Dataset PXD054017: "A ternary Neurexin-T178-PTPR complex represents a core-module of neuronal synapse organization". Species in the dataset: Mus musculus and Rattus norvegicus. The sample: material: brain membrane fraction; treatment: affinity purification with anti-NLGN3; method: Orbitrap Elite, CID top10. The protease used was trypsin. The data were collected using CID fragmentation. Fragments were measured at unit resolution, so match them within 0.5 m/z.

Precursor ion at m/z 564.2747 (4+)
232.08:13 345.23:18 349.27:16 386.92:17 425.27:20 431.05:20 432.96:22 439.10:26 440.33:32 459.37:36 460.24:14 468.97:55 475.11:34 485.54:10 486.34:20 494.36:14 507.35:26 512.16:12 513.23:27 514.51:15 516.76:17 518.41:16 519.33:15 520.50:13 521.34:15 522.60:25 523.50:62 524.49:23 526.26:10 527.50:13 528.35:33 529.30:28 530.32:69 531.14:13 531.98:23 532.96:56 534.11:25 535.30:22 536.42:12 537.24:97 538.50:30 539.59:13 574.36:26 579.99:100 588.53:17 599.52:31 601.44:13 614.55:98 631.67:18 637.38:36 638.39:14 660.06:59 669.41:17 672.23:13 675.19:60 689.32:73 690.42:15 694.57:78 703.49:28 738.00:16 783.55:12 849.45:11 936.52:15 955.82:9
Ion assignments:
232.08	y2+
345.23	y3+
440.33	b11+++
459.37	y4+
460.24	y4+ isotope
468.97	y8++
514.51	b9-H2O++
523.50	b9++
574.36	y5+
579.99	b10++
599.52	b15+++
637.38	b16+++
660.06	b11++
675.19	b17+++
689.32	y6+
690.42	y6+ isotope
703.49	b12++
783.55	b13++
849.45	y7+
936.52	y8+
955.82	b16++
Proposed peptide: RPKPRPPTDIC[+57.0215]SC[+57.0215]DDNLGR
Assignment confidence: 99%
PTMs: carbamidomethylation on C11 and carbamidomethylation on C13
Chemical formula: C91H152N32O31S2
Calculated monoisotopic mass: 2253.0743 Da
Matched intensity: 39%
Bonds covered: 9 of 18
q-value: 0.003
Taxon: Rattus norvegicus
Neutral mass: 2253.070 Da
Stretches of unproven order: R1-D9, G18-R19